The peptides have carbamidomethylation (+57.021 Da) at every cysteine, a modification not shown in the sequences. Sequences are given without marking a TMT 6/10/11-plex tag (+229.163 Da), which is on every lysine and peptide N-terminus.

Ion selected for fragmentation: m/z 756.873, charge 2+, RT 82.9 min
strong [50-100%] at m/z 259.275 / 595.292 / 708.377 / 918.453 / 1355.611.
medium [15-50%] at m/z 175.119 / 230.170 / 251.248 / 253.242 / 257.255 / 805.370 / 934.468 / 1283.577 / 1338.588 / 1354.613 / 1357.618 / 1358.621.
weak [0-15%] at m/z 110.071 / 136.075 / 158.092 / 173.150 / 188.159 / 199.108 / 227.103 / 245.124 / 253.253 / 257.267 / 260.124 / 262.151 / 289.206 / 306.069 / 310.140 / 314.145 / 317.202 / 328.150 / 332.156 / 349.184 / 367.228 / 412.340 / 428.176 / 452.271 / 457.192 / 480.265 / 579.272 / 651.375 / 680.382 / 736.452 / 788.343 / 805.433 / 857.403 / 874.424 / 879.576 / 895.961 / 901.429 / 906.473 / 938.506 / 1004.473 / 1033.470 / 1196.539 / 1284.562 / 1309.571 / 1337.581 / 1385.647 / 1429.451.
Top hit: SYDLPETESSR
Confidence: 99%
Modified residues: only the fixed ones; Formula: C61[13C]4H102N15[15N]O25; Intensity explained: 51%; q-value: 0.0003; Residues whose order the peaks leave open: T7-E8
Fragment matches: imm Y (136.075) | y1-NH3 (158.092) | y1 (175.119) | int. PE-CO (199.108) | int. PE (227.103) | cleaved tag (230.170) | y2-NH3 (245.124) | y2 (262.151) | a1 (289.206) | int. PET-H2O (310.140) | b1 (317.202) | int. PET (328.150) | y3-NH3 (332.156) | y3 (349.184) | a2 (452.271) | int. PETE (457.192) | b2 (480.265) | y5 (579.272) | b3 (595.292) | a4 (680.382) | b4 (708.377) | y7-NH3 (788.343) | y7 (805.370) | b5 (805.433) | y8-NH3 (901.429) | a6 (906.473) | y8 (918.453) | b6 (934.468) | y9 (1033.470) | y10 (1196.539)

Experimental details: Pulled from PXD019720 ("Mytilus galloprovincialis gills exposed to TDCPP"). Taxonomy: Mytilus galloprovincialis. The sample: run type: fraction series; material: gills; mixed conditions: control, solvent control (acetone) and TDCPP 10 µg/L at 7 and 28 days; extract: high pH reversed-phase peptide fraction; fraction: fraction 5. The enzyme used for digestion was trypsin. Instrument: LTQ Orbitrap Elite.